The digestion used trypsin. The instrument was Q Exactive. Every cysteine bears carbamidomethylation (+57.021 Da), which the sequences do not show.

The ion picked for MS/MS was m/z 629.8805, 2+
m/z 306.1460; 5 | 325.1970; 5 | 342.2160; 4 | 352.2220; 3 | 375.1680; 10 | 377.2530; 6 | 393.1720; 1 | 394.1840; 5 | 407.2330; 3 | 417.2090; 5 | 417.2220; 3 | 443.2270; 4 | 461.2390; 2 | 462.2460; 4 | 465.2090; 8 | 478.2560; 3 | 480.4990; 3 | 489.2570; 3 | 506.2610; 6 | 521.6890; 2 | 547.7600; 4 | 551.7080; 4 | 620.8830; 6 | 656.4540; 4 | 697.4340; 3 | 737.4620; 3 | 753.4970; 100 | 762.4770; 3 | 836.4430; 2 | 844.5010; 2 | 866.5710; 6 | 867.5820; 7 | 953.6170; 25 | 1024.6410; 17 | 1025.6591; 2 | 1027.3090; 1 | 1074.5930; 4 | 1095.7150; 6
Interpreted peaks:
- 656.4540: y(6)
- 753.4970: y(7) +P
- 377.2530: y(7)++
- 866.5710: y(8) +L
- 953.6170: y(9) +S
- 1024.6410: y(10) +A
- 306.1460: b(3) +YAA
- 393.1720: b(4) +S
- 506.2610: b(5) +L
- 342.2160: y(3)-NH3
- 375.1680: b(4)-H2O
- 620.8830: prec-H2O++
Leading candidate: YAASLPALLLAR (confidence 0.90)
PTMs: none; Formula: C59H99N15O15; Precursor error: +1.5 ppm; Backbone bonds with an ion: 5 of 11; Observed mass: 1257.746 Da; Order not fixed by the main ion series: Y1-A2, A7-R12